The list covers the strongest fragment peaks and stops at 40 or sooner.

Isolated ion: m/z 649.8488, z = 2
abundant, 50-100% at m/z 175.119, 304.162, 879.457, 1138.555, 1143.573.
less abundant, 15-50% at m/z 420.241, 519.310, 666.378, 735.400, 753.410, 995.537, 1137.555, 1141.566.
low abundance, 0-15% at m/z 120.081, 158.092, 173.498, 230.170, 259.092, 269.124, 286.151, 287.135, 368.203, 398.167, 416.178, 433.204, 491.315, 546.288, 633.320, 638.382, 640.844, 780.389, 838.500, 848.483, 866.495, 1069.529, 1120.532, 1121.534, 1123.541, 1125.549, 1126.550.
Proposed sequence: [+304.2071]-DVFSLEER (confidence 99%)
Molecular formula: C51[13C]7H92N12[15N]2O19
Calculated monoisotopic mass: 1297.6839 Da
Explained intensity: 63%
Bonds covered: 7 of 7
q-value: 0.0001
From protein: Sodium/potassium/calcium exchanger 2 (Slc24a2, O54701)
Location: 124-131
Taxon: Rattus norvegicus
Order not fixed by the main ion series: none
Fragment matches:
- immonium F, 120.081
- y1-NH3, 158.092
- y1, 175.119
- EE internal, 259.092
- y2-H2O, 286.151
- y2-NH3, 287.135
- y2, 304.162
- y3-NH3, 416.178
- b1, 420.241
- y3, 433.204
- a2, 491.315
- b2, 519.310
- y4, 546.288
- y5, 633.320
- a3, 638.382
- p-H2O^2, 640.844
- b3, 666.378
- b4-H2O, 735.400
- b4, 753.410
- y6, 780.389
- a5, 838.500
- b5-H2O, 848.483
- b5, 866.495
- y7, 879.457
- b6, 995.537

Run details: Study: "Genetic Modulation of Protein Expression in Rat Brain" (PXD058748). Organism(s): Rattus norvegicus. Sample details: material: whole brain. Protease used: trypsin. Instrument: Orbitrap Fusion (fragmentation by HCD).